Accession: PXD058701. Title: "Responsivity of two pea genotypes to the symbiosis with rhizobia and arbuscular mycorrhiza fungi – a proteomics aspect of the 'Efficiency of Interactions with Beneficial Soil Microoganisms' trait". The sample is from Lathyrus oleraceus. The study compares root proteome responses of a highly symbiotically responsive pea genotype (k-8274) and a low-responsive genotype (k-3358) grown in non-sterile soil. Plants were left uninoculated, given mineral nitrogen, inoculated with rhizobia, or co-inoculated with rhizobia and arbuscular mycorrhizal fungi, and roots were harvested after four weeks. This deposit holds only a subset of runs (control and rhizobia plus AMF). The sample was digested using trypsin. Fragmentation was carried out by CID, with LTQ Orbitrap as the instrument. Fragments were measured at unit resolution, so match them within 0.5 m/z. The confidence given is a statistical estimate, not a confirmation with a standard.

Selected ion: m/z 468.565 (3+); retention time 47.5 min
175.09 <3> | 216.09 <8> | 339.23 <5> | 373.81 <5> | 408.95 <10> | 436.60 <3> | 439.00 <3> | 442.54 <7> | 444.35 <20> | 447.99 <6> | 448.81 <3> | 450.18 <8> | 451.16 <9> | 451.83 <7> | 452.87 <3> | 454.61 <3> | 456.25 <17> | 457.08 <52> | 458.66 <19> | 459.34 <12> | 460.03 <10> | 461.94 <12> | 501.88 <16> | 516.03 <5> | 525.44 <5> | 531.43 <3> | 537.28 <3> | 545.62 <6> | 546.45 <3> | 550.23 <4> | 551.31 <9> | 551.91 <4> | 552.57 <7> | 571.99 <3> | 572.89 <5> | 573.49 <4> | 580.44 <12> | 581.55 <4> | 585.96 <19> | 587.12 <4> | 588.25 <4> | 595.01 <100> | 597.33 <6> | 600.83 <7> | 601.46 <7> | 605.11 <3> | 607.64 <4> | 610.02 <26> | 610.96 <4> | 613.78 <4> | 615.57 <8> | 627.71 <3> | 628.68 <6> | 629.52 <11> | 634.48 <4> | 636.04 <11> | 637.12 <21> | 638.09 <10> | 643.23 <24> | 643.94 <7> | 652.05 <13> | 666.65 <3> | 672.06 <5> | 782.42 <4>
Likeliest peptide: TNSVDAYKQYSK
Match probability: 99%
Modifications: none
Formula: C61H94N16O22
Matched intensity: 32%
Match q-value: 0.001
Protein's organism: Pisum sativum
Precursor neutral mass: 1402.673 Da
Stretches of unproven order: Y7-S11
Peak annotations:
408.95 → y6(2+)
444.35 → y7(2+)
501.88 → y8(2+)
551.31 → y9(2+)
585.96 → b10(2+) or y10-H2O(2+)
588.25 → b6
595.01 → y10(2+)
629.52 → b11(2+)
652.05 → y11(2+)